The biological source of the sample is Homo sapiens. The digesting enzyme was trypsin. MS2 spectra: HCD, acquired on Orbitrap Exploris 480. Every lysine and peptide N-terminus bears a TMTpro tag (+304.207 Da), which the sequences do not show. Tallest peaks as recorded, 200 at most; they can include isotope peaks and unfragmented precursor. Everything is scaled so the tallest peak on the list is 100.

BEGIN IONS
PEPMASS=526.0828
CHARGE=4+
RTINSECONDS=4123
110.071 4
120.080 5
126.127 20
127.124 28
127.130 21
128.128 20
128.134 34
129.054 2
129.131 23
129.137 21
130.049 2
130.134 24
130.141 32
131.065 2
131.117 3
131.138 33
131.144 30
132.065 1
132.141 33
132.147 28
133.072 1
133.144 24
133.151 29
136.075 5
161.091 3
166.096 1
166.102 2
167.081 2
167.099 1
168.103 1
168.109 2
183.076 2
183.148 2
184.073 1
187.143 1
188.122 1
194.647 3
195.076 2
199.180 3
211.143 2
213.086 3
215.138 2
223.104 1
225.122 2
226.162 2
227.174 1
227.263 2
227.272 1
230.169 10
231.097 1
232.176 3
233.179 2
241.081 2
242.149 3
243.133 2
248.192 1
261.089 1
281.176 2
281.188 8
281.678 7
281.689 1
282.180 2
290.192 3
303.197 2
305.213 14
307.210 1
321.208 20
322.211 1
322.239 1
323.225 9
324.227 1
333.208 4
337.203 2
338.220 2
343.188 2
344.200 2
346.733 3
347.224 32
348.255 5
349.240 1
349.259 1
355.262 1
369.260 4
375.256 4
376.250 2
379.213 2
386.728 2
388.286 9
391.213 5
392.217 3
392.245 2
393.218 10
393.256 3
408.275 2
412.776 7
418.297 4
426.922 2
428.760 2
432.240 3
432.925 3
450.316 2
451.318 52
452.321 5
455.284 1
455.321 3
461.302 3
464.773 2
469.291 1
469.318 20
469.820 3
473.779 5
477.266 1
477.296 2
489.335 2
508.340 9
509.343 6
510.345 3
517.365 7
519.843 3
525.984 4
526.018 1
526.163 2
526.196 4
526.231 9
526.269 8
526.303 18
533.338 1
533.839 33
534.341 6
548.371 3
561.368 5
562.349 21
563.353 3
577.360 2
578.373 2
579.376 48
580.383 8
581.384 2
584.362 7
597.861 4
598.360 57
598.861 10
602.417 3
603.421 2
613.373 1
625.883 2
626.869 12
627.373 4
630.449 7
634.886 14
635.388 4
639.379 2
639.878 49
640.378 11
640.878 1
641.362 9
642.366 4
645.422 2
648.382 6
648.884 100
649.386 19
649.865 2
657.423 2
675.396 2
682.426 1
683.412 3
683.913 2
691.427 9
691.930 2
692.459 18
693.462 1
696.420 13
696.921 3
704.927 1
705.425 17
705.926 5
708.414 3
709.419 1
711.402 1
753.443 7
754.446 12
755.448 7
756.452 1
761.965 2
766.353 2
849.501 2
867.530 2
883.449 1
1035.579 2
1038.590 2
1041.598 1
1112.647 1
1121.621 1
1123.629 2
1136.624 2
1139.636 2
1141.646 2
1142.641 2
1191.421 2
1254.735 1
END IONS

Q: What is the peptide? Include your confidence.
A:
#1 KSLEETIIQK (0.99)

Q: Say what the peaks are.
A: 451.318 = y1+ +K, 226.162 = y1++, 579.376 = y2+ +Q, 290.192 = y2++, 692.459 = y3+ +I, 346.733 = y3++, 639.379 = y8++, 369.260 = b1++ +K, 412.776 = b2++ +S, 469.318 = b3++ +L, 533.839 = b4++ +E, 598.360 = b5++ +E, 648.884 = b6++ +T, 705.425 = b7++ +I, 761.965 = b8++ +I, 561.368 = y2-H2O+, 562.349 = y2-NH3+, 281.678 = y2-NH3++, 338.220 = y3-NH3++, 639.878 = b6-H2O++, 696.420 = b7-H2O++, 187.143 = internal-TI-CO, 199.180 = internal-II-CO, 213.086 = internal-ET-H2O, 215.138 = internal-TI, 225.122 = internal-LE-H2O, 227.174 = internal-II, 231.097 = internal-ET, 242.149 = internal-IQ, 243.133 = internal-LE, 305.213 = intact tag, 126.127 = reporter ion, 127.124 = reporter ion, 127.130 = reporter ion, 128.128 = reporter ion, 128.134 = reporter ion, 129.131 = reporter ion, 129.137 = reporter ion, 130.134 = reporter ion, 130.141 = reporter ion, 131.138 = reporter ion, 131.144 = reporter ion, 132.141 = reporter ion, 132.147 = reporter ion, 133.144 = reporter ion, 133.151 = reporter ion, 282.180 = y2-NH3++ iso1, 452.321 = y1+ iso1, 469.820 = b3++ iso1, 534.341 = b4++ iso1, 563.353 = y2-NH3+ iso1, 580.383 = y2+ iso1, 581.384 = y2+ iso2, 598.861 = b5++ iso1, 640.378 = b6-H2O++ iso1, 640.878 = b6-H2O++ iso2, 649.386 = b6++ iso1, 693.462 = y3+ iso1, 696.921 = b7-H2O++ iso1, 705.926 = b7++ iso1

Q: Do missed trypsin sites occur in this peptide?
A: No cut occurred after K1, so the count is 1.

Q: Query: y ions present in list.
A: y1, y2, y3 and y8.